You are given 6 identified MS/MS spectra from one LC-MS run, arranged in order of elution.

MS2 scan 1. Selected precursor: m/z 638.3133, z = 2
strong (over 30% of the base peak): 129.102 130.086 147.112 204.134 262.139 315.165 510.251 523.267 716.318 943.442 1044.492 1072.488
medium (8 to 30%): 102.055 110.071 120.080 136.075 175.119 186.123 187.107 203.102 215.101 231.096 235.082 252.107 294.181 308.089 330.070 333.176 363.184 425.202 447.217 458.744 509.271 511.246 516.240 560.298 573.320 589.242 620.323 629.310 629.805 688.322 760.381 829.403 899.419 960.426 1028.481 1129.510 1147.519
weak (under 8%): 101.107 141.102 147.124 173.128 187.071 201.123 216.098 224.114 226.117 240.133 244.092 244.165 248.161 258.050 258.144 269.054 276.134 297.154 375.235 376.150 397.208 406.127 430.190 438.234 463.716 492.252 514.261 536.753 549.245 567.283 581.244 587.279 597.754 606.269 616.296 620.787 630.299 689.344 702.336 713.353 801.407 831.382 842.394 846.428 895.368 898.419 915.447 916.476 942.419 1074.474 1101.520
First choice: TEERAELNEGK, confident, 99%
Elemental formula: C51H86N16O22 | Source protein: Tropomyosin alpha-1 chain (tpma, P13104) | Observed mass: 1274.612 Da
Explained peaks:
ion	m/z
imm K	101.107
imm E	102.055
y1-H2O	129.102
y1-NH3	130.086
y1	147.112
y2-H2O	186.123
internal EG	187.071
y2-NH3	187.107
a2	203.102
y2	204.134
internal NE-CO	216.098
b2	231.096
internal NE	244.092
y3-H2O	315.165
y3	333.176
y4-NH3	430.190
y4	447.217
y8 2+	458.744
b8-NH3 2+	463.716
y9-H2O 2+	514.261
b4	516.240
y9 2+	523.267
b9 2+	536.753
y5	560.298
b5	587.279
precursor-H2O 2+	629.310
a6	688.322
y6	689.344
b6	716.318
y7	760.381
a7	801.407
b7	829.403
a8	915.447
y8	916.476
b8	943.442
a9	1044.492
b9	1072.488
a10	1101.520
b10	1129.510

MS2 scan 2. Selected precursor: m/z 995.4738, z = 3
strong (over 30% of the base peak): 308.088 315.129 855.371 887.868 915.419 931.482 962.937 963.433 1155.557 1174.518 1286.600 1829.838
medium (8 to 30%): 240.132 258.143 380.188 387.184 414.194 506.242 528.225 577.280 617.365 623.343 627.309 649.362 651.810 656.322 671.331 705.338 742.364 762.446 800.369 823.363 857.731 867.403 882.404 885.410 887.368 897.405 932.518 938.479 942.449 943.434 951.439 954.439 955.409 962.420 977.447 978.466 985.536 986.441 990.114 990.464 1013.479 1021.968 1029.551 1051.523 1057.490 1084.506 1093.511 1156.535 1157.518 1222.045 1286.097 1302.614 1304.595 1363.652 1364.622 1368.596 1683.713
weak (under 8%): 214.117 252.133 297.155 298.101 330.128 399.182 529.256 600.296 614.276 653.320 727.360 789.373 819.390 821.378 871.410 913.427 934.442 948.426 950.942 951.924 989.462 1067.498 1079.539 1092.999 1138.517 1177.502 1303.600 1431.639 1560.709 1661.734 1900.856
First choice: NAEVKEEAAAAAPATEEKPEENGAATEEK, confident, 99%
Elemental formula: C123H198N34O52 | Source protein: MARCKS-related protein 1-B (marcksl1b, Q6NWH2) | Observed mass: 2983.400 Da
Explained peaks:
ion	m/z
internal AAA	214.117
internal AAP	240.132
y2-H2O	258.143
b3-NH3	298.101
b3	315.129
internal EEA	330.128
y3-H2O	387.184
internal PATE	399.182
b4	414.194
y4	506.242
internal PATEE	528.225
y5	577.280
y12 2+	651.810
b6-H2O	653.320
internal PATEEK	656.322
b6	671.331
y7	705.338
b7	800.369
y8	819.390
b8	871.410
y17 2+	915.419
b9	942.449
y9	948.426
y18 2+	950.942
y19-H2O 2+	977.447
y19 2+	986.441
precursor-H2O 3+	989.462
b10	1013.479
y20 2+	1021.968
y21 2+	1057.490
b11-NH3	1067.498
b11	1084.506
y22 2+	1092.999
b12-NH3	1138.517
b12	1155.557
y23 2+	1157.518
y11	1174.518
y24 2+	1222.045
y25 2+	1286.097
y25 2+ isotope	1286.600
y12	1302.614
y13	1431.639
y14	1560.709
y15	1661.734
y17	1829.838
y18	1900.856

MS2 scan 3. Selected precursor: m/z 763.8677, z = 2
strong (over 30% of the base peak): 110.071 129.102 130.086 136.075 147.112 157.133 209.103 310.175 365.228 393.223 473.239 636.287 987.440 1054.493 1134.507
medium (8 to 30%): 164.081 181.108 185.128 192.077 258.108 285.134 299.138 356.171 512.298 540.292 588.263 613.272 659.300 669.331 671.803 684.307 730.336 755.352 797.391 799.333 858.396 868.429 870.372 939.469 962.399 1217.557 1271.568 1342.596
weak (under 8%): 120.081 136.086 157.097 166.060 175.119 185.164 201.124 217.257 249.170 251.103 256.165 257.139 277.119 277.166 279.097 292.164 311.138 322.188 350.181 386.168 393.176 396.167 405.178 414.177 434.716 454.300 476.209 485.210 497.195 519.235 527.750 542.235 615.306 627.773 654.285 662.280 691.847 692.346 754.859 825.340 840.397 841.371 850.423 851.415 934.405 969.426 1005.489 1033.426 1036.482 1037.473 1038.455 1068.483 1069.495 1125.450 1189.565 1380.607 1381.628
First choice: AIAHFEQAADYYK, confident, 99%
Elemental formula: C71H99N17O21 | Source protein: Zgc:112161 (napba, Q502J1) | Observed mass: 1525.721 Da
Explained peaks:
ion	m/z
imm H	110.071
imm F	120.081
y1-H2O	129.102
y1-NH3	130.086
imm Y	136.075
y1	147.112
a2	157.133
internal AH-CO	181.108
b2	185.128
internal AH	209.103
internal DY-CO	251.103
b3	256.165
internal HF-CO	257.139
internal EQ	258.108
internal FE	277.119
internal DY	279.097
internal HF	285.134
y2-H2O	292.164
y2	310.175
internal IAH	322.188
internal AHF	356.171
a4	365.228
internal QAAD	386.168
b4	393.223
internal HFE-H2O	396.167
internal FEQ	405.178
internal HFE	414.177
b8 2+	434.716
y3	473.239
internal FEQA	476.209
internal AHFE	485.210
a5	512.298
b10-NH3 2+	519.235
b10 2+	527.750
b5	540.292
internal HFEQ	542.235
y4	588.263
y10-NH3 2+	627.773
y10 2+	636.287
y5	659.300
b6	669.331
y11 2+	671.803
y6	730.336
precursor-H2O 2+	754.859
precursor-NH3 2+	755.352
b7	797.391
y7-NH3	841.371
b8-H2O	850.423
y7	858.396
b8	868.429
b9	939.469
y8-H2O	969.426
y8	987.440
b10-H2O	1036.482
b10-NH3	1037.473
b10	1054.493
y9	1134.507
a11	1189.565
b11	1217.557
y10	1271.568
y11	1342.596
b12	1380.607

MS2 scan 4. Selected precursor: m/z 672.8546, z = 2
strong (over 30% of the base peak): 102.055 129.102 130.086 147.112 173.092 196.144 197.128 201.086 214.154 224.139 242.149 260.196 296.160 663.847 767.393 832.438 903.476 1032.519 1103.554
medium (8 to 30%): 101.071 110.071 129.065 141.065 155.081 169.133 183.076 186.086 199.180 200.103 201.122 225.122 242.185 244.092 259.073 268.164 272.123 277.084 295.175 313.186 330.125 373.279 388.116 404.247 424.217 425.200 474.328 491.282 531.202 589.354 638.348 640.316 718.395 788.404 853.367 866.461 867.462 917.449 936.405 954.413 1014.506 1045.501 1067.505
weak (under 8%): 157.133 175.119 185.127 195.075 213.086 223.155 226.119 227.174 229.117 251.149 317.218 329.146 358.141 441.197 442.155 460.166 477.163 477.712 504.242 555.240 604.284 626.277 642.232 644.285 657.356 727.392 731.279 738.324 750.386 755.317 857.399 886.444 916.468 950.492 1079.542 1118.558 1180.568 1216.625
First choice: QLAEANEDTILK, confident, 99%
Elemental formula: C57H97N15O22 | Source protein: ATP synthase F(0) complex subunit e, mitochondrial (atp5meb, Q08C42) | Observed mass: 1343.695 Da
Explained peaks:
ion	m/z
a1	101.071
imm E	102.055
y1-H2O	129.102
y1-NH3	130.086
y1	147.112
internal LA-CO	157.133
internal AE-CO	173.092
internal AE-H2O	183.076
internal LA	185.127
internal AN	186.086
internal IL-CO	199.180
internal AE	201.086
a2	214.154
b2-H2O	224.139
b2-NH3	225.122
internal IL	227.174
b2	242.149
y2-H2O	242.185
internal NE	244.092
y2	260.196
internal AEA	272.123
b3-H2O	295.175
b3-NH3	296.160
b3	313.186
y3	373.279
b4-H2O	424.217
b4-NH3	425.200
internal NEDT	460.166
y4	474.328
y5	589.354
precursor-H2O 2+	663.847
y6	718.395
y7	832.438
b8-H2O	853.367
y8-NH3	886.444
y8	903.476
b9-H2O	954.413
y9-H2O	1014.506
y9	1032.519
b10-H2O	1067.505
y10	1103.554

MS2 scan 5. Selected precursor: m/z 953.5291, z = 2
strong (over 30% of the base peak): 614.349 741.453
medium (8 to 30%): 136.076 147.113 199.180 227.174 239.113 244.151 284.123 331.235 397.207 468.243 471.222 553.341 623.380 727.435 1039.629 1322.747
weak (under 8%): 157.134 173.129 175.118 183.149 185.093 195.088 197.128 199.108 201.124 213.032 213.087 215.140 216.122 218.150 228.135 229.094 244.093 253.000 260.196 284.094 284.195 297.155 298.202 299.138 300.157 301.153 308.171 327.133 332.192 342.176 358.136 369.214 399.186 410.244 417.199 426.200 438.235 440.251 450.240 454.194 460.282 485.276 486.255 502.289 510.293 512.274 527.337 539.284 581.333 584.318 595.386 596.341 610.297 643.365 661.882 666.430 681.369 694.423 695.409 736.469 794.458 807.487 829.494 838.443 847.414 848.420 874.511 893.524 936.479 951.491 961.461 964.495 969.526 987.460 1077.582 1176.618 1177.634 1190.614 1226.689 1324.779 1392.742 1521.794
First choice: ILGGNEPGEPIYIGHIVK, confident, 98%
Elemental formula: C88H140N22O25 | Observed mass: 1905.044 Da
Explained peaks:
ion	m/z
imm Y	136.076
y1	147.113
a2	199.180
b2	227.174
internal LGG	228.135
internal GGN	229.094
internal EPG	284.123
b3	284.195
internal IGH	308.171
internal LGGN	342.176
internal GGNE	358.136
internal GEPI	397.207
b5-NH3	438.235
y5	553.341
y12 2+	661.882
y6	666.430
b7	681.369
y7	829.494
y9	1039.629
y12	1322.747
b14-H2O	1392.742

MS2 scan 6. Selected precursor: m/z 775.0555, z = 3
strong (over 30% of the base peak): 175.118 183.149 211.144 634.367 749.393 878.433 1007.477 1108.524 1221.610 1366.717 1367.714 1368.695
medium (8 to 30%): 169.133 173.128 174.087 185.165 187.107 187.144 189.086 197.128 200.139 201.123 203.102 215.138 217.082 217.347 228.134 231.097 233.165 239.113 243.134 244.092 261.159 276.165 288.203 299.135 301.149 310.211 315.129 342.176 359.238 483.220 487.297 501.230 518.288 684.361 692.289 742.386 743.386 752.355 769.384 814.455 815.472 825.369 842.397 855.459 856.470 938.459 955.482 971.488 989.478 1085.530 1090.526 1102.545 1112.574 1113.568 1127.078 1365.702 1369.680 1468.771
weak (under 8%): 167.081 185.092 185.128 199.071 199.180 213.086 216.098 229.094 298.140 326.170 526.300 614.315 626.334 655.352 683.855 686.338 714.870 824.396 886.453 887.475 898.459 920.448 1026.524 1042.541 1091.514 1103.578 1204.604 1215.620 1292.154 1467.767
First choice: SVNEALNNLFITEEDFQALR, confident, 99%
Elemental formula: C102H159N27O35 | Source protein: Clathrin heavy chain (cltcb, A0A8M2B3R2) | Observed mass: 2322.145 Da
Explained peaks:
ion	m/z
y1	175.118
internal AL	185.128
b2	187.107
internal IT-CO	187.144
internal IT-H2O	197.128
internal LN-CO	200.139
internal TE-CO	203.102
internal TE-H2O	213.086
internal IT	215.138
internal NE-CO	216.098
internal LN	228.134
internal NN	229.094
internal TE	231.097
internal LF-CO	233.165
internal NE	244.092
internal LF	261.159
y2	288.203
b3	301.149
internal NEA	315.129
internal LNN	342.176
y3	359.238
b5-H2O	483.220
y4	487.297
b5	501.230
b6	614.315
y5	634.367
y6	749.393
precursor-NH3 3+	769.384
b8-H2O	824.396
b8-NH3	825.369
b8	842.397
y7	878.433
b9-NH3	938.459
b9	955.482
y8	1007.477
b10-NH3	1085.530
b10	1102.545
y9	1108.524
y10	1221.610

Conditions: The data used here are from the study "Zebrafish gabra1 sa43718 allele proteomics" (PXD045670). Sampled organism(s): Danio rerio. Proteomics of whole brain homogenates from zebrafish larvae carrying the gabra1 sa43718 nonsense allele compared with wildtype siblings. Pools of nine brains per genotype with two biological replicates were analysed to find proteins with abnormal expression after loss of gabra1 function. Conditions of this sample: material: whole brain homogenate. Enzyme used for proteolysis: trypsin. Mass spectrometer used: Q Exactive.